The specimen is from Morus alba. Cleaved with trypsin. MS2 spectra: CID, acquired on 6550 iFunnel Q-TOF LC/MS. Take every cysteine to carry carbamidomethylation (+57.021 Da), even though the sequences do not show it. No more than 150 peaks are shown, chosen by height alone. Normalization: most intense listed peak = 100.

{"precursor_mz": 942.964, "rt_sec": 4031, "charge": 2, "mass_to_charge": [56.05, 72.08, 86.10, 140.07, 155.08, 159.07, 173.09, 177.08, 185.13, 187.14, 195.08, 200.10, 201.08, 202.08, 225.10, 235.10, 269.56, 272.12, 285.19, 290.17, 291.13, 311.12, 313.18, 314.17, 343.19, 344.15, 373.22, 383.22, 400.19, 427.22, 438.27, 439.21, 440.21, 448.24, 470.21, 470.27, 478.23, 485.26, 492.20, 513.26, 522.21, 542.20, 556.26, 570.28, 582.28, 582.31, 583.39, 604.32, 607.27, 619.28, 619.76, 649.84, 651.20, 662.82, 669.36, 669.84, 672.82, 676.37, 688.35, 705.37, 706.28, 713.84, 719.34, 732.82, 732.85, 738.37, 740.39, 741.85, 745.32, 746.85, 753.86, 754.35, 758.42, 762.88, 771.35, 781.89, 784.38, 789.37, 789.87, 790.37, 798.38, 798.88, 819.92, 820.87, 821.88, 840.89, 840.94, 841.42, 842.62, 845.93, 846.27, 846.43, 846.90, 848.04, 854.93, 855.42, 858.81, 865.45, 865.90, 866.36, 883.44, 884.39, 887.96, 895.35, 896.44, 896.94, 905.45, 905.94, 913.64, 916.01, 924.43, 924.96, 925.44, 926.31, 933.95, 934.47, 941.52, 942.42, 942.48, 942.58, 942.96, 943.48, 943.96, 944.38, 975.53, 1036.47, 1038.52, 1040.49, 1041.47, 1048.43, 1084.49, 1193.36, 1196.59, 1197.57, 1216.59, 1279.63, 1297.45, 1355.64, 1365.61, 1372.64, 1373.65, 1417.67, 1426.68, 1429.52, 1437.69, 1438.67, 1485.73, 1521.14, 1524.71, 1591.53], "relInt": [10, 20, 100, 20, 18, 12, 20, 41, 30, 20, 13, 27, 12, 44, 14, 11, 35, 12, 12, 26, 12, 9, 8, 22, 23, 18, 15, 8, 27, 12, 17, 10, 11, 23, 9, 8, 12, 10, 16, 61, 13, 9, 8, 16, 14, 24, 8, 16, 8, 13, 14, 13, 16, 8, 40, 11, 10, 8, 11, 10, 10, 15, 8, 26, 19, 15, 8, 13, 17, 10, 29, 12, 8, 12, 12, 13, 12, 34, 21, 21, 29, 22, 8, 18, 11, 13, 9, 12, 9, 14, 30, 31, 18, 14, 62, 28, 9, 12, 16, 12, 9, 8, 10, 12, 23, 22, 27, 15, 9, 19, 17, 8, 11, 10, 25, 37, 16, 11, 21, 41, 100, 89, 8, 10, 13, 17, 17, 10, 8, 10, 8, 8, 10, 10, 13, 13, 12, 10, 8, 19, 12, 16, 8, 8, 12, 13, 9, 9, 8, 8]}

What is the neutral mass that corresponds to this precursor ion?
(m/z − 1.00728) × 2 = 1883.913 Da.

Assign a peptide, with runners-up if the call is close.
1) AEAQIGVDMHSALNSALTG	99%

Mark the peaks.
Imm-V: 72.08
Imm-L/I: 86.10
a2+: 173.09
b3+: 272.12
y3+: 290.17
b4+: 400.19
y5+: 448.24
b5+: 513.26
b6+: 570.28
b7+: 669.36
b14++: 719.34
b15-H2O++: 753.86
b15-H2O++ 13C: 754.35
b8+: 784.38
b16-H2O++: 789.37
b16-H2O++ 13C: 789.87
b16-H2O++ 13C2: 790.37
b16++: 798.38
b16++ 13C: 798.88
b17-H2O++: 845.93
b17++: 854.93
b18-H2O++: 896.44
b18-H2O++ 13C: 896.94
b18++: 905.45
parent-H2O++: 933.95
parent++: 942.96
y11-NH3+: 1084.49
y14-NH3+: 1355.64
y14+: 1372.64
y14+ 13C: 1373.65
b14+: 1437.69
y15+: 1485.73
b15+: 1524.71

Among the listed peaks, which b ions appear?
b3, b4, b5, b6, b7, b8, b14, b15, b16, b17 and b18.